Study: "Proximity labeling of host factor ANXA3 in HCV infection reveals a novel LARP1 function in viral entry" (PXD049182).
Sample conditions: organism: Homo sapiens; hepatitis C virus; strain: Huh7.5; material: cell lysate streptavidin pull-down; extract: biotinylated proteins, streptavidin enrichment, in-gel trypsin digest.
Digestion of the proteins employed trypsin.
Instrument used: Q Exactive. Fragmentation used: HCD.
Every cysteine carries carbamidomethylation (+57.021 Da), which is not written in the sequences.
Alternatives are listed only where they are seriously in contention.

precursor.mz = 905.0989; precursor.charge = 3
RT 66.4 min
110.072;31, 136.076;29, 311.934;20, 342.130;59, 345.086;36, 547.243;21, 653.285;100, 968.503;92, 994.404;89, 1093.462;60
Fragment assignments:
ion	m/z
Imm-H	110.072
Imm-Y	136.076
PED internal	342.130
b10++	547.243
b6	653.285
y8	968.503
b9	994.404
b10	1093.462
Shortlist:
1) HGEEVTPEDVLSAAM(+15.99)YPDVFAHFK(+8.01) 60%
Neutral mass: 2712.275 Da